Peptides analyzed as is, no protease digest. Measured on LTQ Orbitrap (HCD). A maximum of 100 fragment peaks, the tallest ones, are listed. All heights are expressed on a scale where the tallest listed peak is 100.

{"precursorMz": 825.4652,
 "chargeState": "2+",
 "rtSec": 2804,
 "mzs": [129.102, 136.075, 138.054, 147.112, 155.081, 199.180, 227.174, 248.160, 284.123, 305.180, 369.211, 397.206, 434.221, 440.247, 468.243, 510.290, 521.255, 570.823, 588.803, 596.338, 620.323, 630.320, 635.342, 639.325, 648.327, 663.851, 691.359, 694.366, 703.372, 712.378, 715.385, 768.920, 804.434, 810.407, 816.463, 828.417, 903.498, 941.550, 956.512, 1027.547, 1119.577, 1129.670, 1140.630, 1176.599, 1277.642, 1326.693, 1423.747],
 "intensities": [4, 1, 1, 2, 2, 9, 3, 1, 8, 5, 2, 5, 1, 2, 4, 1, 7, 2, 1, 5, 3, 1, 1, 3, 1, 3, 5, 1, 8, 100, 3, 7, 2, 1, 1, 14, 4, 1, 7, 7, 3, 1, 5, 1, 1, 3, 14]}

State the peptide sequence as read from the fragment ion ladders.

Precursor m/z = 825.4652, charge = 2+, neutral mass = 1648.916 Da.

For the y series, read from the C-terminus and start from water plus a proton (19.018):
y1 147.112: +128.094 = K
y2 248.160: +101.048 = T
y3 305.180: +57.020 = G
y4 434.221: +129.041 = E
y5 521.255: +87.034 = S
y6 620.323: +99.068 = V
y7 691.359: +71.036 = A
y8 828.417: +137.058 = H
y9 956.512: +128.095 = K
y10 1027.547: +71.035 = A
y11 1140.630: +113.083 = L/I
y ion 1326.693: +186.063 = possibly W, or A + D, or E + G (order not shown)
y ion 1423.747: +97.054 = P
Going from the last y ion to the whole peptide (MH+): 226.18 = tentatively L/I + L/I

The b ions, taken from the N-terminus, build up from a proton (1.007):
b2 227.174: +226.167 = tentatively L/I + L/I
b ion 510.290: +283.116 = possibly P + W (order not shown)
b ion 1129.670: +619.380 = an unassigned stretch

So far the sequence reads (226.167 Da)P(186.063 Da)LAKHAVSEGTK, with masses in place of the unread parts. I and L are not distinguished.

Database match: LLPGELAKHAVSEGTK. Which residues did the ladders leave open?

226.167: LL, 226.168 by calculation
186.063: GE, 186.064 by calculation
Peptide mass: 1648.915 Da (calculated).

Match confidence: 0.99
Peak labels:
y(14)++	712.38
y(14)+	1423.75
y(8)+	828.42
a(2)+	199.18
y(14)-H2O++	703.37
PGE internal	284.12
y(10)+	1027.55
y(9)+	956.51
y(15)++	768.92
y(5)+	521.26
y(7)+	691.36
LPGE internal	397.21
y(3)+	305.18
PGELAK internal	596.34
y(11)+	1140.63
PGELA internal	468.24
y(1)-H2O+	129.10
b(2)+	227.17
y(6)+	620.32
y(13)+	1326.69
y(13)++	663.85
y(1)+	147.11
PG internal	155.08
y(11)++	570.82
y(8)-H2O+	810.41
precursor-H2O++	816.46
b(9)-H2O+	941.55
y(12)++	635.34
y(2)+	248.16
y(4)+	434.22
b(5)+	510.29
b(11)+	1129.67